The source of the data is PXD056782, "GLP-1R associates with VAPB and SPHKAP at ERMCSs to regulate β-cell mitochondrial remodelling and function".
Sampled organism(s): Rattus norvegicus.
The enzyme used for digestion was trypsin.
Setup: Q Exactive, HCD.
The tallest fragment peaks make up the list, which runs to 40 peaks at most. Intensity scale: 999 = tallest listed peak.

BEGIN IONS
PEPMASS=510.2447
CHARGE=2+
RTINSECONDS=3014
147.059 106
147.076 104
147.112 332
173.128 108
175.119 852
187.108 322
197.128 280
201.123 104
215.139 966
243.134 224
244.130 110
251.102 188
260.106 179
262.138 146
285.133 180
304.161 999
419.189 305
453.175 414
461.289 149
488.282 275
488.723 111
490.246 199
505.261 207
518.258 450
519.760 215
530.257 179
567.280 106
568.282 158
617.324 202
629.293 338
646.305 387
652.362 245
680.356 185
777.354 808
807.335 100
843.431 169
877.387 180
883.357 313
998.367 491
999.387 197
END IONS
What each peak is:
175.119 y_1 +R
304.161 y_2 +E
419.189 y_3 +D
518.258 y_4 +V
777.354 y_6 +MQ
243.134 b_2 +EI
629.293 y_5-17
215.139 a_2
260.106 int. MQ
Likeliest peptide: EIMQVDER, very strong, 99%
Modified residues: none; Elemental formula: C41H70N12O16S; Cleavages seen: 5 of 7; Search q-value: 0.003; Protein's organism: Rattus norvegicus; Stretches of unproven order: E1-I2, M3-Q4